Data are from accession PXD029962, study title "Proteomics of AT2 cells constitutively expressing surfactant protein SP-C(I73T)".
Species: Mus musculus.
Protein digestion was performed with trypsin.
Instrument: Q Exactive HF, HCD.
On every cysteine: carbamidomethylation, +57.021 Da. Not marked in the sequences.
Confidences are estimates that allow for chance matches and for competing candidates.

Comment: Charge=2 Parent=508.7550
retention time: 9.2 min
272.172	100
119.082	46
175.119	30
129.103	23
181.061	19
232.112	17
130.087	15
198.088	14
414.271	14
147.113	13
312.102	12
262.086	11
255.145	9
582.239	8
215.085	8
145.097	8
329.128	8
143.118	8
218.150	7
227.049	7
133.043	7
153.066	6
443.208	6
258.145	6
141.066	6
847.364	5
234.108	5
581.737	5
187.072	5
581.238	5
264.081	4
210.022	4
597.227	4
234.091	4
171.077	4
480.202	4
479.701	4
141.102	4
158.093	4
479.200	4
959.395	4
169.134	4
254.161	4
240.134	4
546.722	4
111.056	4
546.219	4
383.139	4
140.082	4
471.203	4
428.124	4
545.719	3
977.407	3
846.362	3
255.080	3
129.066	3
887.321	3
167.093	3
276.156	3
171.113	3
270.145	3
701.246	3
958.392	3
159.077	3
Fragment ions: {"y1+ +K": 147.113, "y2+ +A": 218.150, "y4+ +PV": 414.271, "y1-H2O+": 129.103, "y1-NH3+": 130.087, "b2-H2O+": 198.088}
Putative peptide: TNDNGTPVAK
Certainty: 0.90
Mods: none; Mass error: +2.0 ppm; Explained intensity: 16%; Bonds covered: 3 of 9; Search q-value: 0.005; Stretches of unproven order: T1-T6, P7-V8